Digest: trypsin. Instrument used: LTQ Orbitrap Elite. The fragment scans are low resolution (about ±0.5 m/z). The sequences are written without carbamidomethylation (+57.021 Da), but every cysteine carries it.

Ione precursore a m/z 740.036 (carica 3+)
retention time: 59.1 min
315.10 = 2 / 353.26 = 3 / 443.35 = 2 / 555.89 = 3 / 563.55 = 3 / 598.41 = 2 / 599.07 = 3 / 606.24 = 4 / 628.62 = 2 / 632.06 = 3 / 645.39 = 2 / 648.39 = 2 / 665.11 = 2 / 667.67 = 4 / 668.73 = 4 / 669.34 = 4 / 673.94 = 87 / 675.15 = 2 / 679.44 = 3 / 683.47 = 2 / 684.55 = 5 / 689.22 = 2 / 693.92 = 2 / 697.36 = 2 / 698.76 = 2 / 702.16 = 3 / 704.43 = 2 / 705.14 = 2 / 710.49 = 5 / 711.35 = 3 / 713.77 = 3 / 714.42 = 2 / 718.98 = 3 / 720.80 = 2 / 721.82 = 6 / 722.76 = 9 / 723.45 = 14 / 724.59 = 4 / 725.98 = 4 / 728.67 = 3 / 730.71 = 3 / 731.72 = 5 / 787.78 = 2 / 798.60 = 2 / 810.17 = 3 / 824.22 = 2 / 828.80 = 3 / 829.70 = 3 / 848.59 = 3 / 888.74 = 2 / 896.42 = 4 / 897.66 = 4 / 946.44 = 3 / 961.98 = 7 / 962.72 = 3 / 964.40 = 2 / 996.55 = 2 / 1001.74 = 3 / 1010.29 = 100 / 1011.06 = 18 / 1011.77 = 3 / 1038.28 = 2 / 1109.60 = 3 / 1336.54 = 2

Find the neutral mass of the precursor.
2217.086 Da, i.e. (m/z − 1.00728) × 3.

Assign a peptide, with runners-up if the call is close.
AQPEHFGDGGIFDQIYKPAK
Posterior probability: 99%
Next best: none close

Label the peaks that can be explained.
315.10: y3+
443.35: y4+
606.24: y5+
673.94: y18+++
962.72: y8+
996.55: b10+
1010.29: y18++

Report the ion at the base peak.
m/z 1010.29 is y18++: the last 18 residues (PEHFGDGGIFDQIYKPAK), charge 2+.

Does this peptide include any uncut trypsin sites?
Missed sites: 0.

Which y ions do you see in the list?
y3, y4, y5, y8 and y18.